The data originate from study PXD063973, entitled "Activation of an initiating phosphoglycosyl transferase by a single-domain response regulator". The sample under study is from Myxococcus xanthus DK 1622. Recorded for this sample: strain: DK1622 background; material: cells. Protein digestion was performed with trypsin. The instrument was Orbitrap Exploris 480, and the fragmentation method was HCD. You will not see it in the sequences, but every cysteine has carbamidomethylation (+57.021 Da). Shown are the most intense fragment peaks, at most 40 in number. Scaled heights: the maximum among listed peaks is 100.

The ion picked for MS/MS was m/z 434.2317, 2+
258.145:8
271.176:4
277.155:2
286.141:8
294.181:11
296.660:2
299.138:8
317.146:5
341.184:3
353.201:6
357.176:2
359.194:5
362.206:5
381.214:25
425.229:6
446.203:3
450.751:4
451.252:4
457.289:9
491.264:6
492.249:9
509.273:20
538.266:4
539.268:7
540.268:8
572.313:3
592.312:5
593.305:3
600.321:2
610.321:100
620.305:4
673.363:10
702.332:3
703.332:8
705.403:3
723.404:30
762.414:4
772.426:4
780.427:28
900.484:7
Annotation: 294.181 y2 +FK; 381.214 y3 +S; 509.273 y4 +Q; 610.321 y5 +T; 723.404 y6 +L; 362.206 y6²⁺; 780.427 y7 +G; 258.145 b3 +SGL; 359.194 b4 +T; 277.155 y2-NH3; 491.264 y4-H2O; 492.249 y4-NH3; 592.312 y5-H2O; 296.660 y5-H2O²⁺; 353.201 y6-H2O²⁺; 762.414 y7-H2O; 341.184 b4-H2O; 425.229 precursor-H2O²⁺; 299.138 int. TQS-H2O; 317.146 int. TQS
Putative IDs: {"SGLTQSFK": "very high"}
PTMs: none | Formula: C38H62N10O13 | Mass error: -1.1 ppm | Protein: DUF1521 domain-containing protein (MXAN_2458, Q1D9J5) | Residues: 354-361 | Protein's organism: Myxococcus xanthus | Precursor neutral mass: 866.449 Da | Residues the ladder does not order: F7-K8